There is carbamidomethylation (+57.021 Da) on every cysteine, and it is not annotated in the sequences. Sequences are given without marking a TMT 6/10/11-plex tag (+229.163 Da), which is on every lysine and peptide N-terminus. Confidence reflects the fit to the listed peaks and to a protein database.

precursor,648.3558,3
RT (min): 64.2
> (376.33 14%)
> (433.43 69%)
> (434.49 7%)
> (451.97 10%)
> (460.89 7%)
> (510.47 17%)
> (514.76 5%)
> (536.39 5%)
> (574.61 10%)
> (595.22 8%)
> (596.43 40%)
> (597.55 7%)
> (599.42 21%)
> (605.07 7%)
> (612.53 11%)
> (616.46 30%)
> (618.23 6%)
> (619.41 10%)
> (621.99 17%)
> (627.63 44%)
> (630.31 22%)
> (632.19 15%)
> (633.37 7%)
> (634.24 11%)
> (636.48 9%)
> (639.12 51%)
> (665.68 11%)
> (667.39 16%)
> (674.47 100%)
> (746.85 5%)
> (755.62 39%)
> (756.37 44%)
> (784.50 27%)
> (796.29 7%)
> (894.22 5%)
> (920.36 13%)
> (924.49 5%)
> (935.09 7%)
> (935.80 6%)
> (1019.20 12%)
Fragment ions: 376.33: y1 +K, 433.43: y2 +G, 596.43: y3 +Y, 667.39: y4 +A, 796.29: y5 +E, 924.49: y6 +Q, 619.41: y9^2 +TIV, 920.36: b8, 460.89: b8^2, 510.47: b9^2 +V, 574.61: b10^2 +Q, 639.12: b11^2 +E, 674.47: b12^2 +A, 756.37: b13^2 +Y, 784.50: b14^2 +G, 451.97: b8-H2O^2, 746.85: b13-H2O^2, 434.49: y2 13C, 597.55: y3 13C
Likeliest peptide: ASSSSGTIVQEAYGK
How sure: high
Mods: only the fixed ones | Molecular formula: C78[13C]8H141N19[15N]2O29 | Calculated monoisotopic mass: 1942.0413 Da | Precursor error: +2.2 ppm | Explained intensity: 61% | Bonds covered: 8 of 14 | Organism: Homo sapiens | Neutral mass: 1942.046 Da

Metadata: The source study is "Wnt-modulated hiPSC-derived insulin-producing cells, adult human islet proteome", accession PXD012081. This one is from Homo sapiens. The digesting enzyme was trypsin. The measurements used Orbitrap Fusion as the mass spectrometer and CID for fragmentation. Low-resolution MS/MS; allow 0.5 m/z on fragment masses.